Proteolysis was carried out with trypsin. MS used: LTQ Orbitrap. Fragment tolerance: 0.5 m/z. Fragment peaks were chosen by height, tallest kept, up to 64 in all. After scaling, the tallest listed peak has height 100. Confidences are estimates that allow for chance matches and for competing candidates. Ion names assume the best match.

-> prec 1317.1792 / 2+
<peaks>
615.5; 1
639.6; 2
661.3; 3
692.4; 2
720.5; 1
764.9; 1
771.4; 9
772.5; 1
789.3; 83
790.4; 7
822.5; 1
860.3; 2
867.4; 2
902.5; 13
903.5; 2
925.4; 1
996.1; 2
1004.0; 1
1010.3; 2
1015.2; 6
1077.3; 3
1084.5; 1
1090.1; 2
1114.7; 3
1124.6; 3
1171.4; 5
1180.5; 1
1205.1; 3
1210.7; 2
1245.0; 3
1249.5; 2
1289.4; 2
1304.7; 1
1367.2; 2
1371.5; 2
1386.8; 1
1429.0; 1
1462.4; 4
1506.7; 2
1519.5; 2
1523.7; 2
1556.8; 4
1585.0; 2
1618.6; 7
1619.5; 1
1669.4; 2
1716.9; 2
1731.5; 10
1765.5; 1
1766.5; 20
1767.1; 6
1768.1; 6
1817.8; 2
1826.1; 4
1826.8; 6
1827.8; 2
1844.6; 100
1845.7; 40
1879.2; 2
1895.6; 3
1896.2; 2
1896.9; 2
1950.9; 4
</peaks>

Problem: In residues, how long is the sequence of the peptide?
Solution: Length: 24 residues.

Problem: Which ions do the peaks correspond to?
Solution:
m/z 789.3: y7
m/z 902.5: y8 +I
m/z 1015.2: y9 +I
m/z 1171.4: y11 +GV
m/z 1556.8: y15
m/z 1766.5: y17 +PI
m/z 1895.6: y18 +E
m/z 1077.3: b9
m/z 1205.1: b10 +Q
m/z 1462.4: b13 +GEA
m/z 1519.5: b14 +G
m/z 1618.6: b15 +V
m/z 1731.5: b16 +I
m/z 1844.6: b17 +I
m/z 1826.8: b17-H2O
m/z 790.4: y7 isotope
m/z 903.5: y8 isotope
m/z 1619.5: b15 isotope
m/z 1845.7: b17 isotope

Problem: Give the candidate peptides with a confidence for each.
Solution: IC[+57.0215]GFLFEPIQGEAGVIIPPDGYLK (prob. 99%)

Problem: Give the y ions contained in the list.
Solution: y7, y8, y9, y11, y15, y17 and y18.